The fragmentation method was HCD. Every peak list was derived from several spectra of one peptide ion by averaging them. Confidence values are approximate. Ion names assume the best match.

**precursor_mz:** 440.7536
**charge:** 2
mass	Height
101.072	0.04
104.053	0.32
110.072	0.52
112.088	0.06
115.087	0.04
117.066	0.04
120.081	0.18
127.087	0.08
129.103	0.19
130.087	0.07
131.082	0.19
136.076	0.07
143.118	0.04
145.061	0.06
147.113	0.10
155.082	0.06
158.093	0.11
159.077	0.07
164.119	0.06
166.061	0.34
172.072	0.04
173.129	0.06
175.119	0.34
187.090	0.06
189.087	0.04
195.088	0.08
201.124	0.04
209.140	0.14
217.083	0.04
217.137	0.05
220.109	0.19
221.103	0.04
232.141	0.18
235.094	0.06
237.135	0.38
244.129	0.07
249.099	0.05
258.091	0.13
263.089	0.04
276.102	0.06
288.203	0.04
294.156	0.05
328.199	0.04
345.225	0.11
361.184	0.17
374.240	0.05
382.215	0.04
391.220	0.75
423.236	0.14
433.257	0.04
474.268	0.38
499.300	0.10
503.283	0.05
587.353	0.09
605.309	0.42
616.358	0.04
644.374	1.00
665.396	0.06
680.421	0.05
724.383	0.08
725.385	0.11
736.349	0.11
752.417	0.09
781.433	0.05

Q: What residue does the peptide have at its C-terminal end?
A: Arginine [R].

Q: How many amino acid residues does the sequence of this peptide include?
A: 8 residues.

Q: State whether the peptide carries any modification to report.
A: No, nothing to report.

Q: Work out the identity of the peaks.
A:
immonium H 110.072
immonium R-NH3 112.088
y1-NH3+ 158.093
y1+ 175.119
HG internal 195.088
a2+ 209.140
b2+ 237.135
y2+ 288.203
b3+ 294.156
y3-NH3+ 328.199
y3+ 345.225
y7-H2O++ 382.215
y7++ 391.220
y4+ 474.268
y5+ 587.353
y6+ 644.374
y7+ 781.433

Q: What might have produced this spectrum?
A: VHGLEGLR (0.99)

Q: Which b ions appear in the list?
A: b2 and b3.